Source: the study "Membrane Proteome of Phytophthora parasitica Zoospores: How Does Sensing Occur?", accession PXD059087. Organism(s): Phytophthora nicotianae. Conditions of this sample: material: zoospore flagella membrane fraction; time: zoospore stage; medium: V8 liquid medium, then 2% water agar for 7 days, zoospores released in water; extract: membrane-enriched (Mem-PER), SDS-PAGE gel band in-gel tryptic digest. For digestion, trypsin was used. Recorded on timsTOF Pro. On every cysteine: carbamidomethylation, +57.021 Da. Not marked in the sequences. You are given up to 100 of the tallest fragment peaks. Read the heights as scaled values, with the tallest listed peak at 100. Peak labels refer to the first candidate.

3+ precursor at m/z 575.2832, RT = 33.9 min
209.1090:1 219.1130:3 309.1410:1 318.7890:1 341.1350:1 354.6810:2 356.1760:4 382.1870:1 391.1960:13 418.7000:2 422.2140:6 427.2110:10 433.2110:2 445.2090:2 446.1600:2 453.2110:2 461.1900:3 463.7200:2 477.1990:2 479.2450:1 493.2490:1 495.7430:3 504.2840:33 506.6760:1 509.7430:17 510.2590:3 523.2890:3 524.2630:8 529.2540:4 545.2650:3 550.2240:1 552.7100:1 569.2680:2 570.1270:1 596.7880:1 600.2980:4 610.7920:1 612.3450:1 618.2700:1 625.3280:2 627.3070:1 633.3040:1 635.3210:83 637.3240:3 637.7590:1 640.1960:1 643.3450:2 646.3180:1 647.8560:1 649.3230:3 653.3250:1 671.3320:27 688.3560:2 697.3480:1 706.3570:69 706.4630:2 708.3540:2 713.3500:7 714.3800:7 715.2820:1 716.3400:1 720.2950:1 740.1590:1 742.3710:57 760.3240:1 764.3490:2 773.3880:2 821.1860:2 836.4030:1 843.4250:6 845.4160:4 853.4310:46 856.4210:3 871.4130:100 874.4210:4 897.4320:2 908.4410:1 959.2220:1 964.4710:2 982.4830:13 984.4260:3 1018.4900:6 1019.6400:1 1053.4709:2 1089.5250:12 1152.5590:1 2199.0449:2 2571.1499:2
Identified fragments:
391.20: y(3)
504.28: y(4)
635.32: y(5)
706.36: y(6)
853.43: y(7)
982.48: y(8)
649.32: y(11)++
356.18: b(3)
427.21: b(4)
524.26: b(5)
671.33: b(6)
742.37: b(7)
871.41: b(8)
1018.49: b(9)
509.74: b(9)++
1089.53: b(10)
545.27: b(10)++
610.79: b(11)++
688.36: y(6)-H2O
836.40: y(7)-NH3
418.70: y(7)-NH3++
964.47: y(8)-H2O
653.33: b(6)-H2O
714.38: a(7)
843.43: a(8)
569.27: precursor-H2O+++
219.11: internal FA
445.21: internal PFAE
Candidates, best first: {"FHAAPFAEFAMLESR": "98%"}
Mass error: +5.2 ppm
Residues the ladder does not order: F1-A3, E13-R15